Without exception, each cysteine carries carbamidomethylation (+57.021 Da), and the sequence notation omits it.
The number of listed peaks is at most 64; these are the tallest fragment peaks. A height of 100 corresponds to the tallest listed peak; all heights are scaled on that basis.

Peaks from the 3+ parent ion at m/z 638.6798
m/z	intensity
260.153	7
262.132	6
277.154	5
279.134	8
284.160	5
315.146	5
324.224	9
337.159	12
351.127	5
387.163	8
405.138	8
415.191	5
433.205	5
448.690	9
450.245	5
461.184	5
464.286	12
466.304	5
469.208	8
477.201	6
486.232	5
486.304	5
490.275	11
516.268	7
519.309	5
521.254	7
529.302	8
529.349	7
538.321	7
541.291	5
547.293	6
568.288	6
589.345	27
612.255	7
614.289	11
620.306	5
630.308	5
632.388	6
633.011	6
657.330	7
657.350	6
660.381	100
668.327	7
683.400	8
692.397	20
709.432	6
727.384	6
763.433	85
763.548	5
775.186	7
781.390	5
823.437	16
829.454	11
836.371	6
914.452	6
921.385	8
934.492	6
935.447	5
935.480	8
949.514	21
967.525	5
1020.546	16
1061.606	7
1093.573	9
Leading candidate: GHAAPLLYAAWAEVGFIK
Est. probability: 0.99
Also possible: -
Formula: C93H136N22O22
Calculated monoisotopic mass: 1913.0200 Da
Mass error: -1.2 ppm
Bonds covered: 9 of 17
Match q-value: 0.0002
Order not fixed by the main ion series: G1-A4, P5-L6, E13-V14, G15-K18
Fragment matches:
- LY internal, 277.154
- b4, 337.159
- WAE internal, 387.163
- EVGF internal, 433.205
- y4, 464.286
- WAEV internal, 486.232
- b6, 547.293
- a7, 632.388
- prec-NH3(3+), 633.011
- b7, 660.381
- y6, 692.397
- y7, 763.433
- b8, 823.437
- y8, 949.514
- y9, 1020.546

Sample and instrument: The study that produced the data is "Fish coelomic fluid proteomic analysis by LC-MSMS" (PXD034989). Cleavage enzyme: trypsin. Instrument: timsTOF Pro.